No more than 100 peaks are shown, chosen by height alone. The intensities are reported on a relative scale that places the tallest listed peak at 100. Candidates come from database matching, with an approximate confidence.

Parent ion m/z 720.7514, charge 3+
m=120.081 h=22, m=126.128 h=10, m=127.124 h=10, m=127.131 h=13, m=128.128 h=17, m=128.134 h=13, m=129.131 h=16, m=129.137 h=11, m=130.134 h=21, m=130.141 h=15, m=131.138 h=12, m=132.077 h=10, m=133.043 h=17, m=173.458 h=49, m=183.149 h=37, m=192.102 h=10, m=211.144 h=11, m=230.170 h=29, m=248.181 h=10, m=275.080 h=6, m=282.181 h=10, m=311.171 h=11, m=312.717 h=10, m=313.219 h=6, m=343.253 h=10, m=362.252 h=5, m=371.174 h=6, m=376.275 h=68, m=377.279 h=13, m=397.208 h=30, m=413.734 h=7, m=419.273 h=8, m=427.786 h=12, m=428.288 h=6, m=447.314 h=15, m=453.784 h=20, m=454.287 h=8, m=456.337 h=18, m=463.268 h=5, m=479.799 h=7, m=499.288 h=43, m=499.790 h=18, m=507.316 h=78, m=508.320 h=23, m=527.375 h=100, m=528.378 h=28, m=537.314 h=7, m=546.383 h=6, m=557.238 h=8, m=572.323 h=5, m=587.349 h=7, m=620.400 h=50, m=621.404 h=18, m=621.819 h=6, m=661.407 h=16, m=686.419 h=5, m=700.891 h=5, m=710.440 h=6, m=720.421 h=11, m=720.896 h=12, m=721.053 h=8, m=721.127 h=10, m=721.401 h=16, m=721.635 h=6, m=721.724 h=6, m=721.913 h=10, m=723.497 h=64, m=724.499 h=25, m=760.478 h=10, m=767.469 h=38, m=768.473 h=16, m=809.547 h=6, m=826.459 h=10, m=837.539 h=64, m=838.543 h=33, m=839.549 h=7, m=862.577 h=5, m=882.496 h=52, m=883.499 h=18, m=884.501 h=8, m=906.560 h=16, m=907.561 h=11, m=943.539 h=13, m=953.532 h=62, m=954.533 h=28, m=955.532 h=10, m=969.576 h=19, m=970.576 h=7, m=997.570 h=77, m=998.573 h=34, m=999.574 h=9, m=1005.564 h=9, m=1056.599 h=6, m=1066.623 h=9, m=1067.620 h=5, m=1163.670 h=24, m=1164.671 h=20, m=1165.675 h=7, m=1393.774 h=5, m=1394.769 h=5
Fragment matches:
- b3, 527.375
- y2, 507.316
- b7, 997.570
- y1, 376.275
- b5, 723.497
- b6, 837.539
- y6, 953.532
- y5, 882.496
- y3, 620.400
- y4, 767.469
- PI-CO internal, 183.149
- b7 isotope, 998.573
- b6 isotope, 838.543
- PIAD internal, 397.208
- whole tag, 230.170
- y6 isotope, 954.533
- b3 isotope, 528.378
- b5 isotope, 724.499
- y8, 1163.670
- y2 isotope, 508.320
- imm F, 120.081
- reporter, 130.134
- y8 isotope, 1164.671
- a7, 969.576
- y3 isotope, 621.404
- b2, 456.337
- y5 isotope, 883.499
- imm C(cam), 133.043
- reporter, 128.128
- reporter, 129.131
- y4 isotope, 768.473
- reporter, 130.141
- reporter, 128.134
- reporter, 127.131
- y1 isotope, 377.279
- reporter, 131.138
- PI internal, 211.144
- reporter, 129.137
- PVN internal, 311.171
- reporter, 127.124
- b1, 343.253
- reporter, 126.128
- y6 2nd isotope, 955.532
- LAP internal, 282.181
- y7, 1066.623
- b7 2nd isotope, 999.574
- y5 2nd isotope, 884.501
- y8 2nd isotope, 1165.675
- b6 2nd isotope, 839.549
- a7 isotope, 970.576
- NC(cam) internal, 275.080
- C(cam)PI internal, 371.174
- a6, 809.547
- y7 isotope, 1067.620
- b11, 1393.774
- b11 isotope, 1394.769
Sequence: (tmt)-LLAPVNC(cam)PIADFLMK(tmt) 99%
Modified residues: a TMT 6/10/11-plex tag on the N-terminus, carbamidomethylation on C7 and a TMT 6/10/11-plex tag on K15; Calculated mass: 2159.2252 Da; Mass error: +3.3 ppm; Intensity explained: 74%; Protein match: 3'-5' RNA helicase YTHDC2 (YTHDC2, Q9H6S0); Precursor neutral mass: 2159.232 Da

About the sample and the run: Sample organism: Homo sapiens. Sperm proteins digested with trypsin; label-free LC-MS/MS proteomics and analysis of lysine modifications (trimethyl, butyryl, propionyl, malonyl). Recorded for this sample: material: sperm from semen; clinical group: normal. The peptides result from digestion with trypsin. These are HCD spectra acquired on Orbitrap Fusion.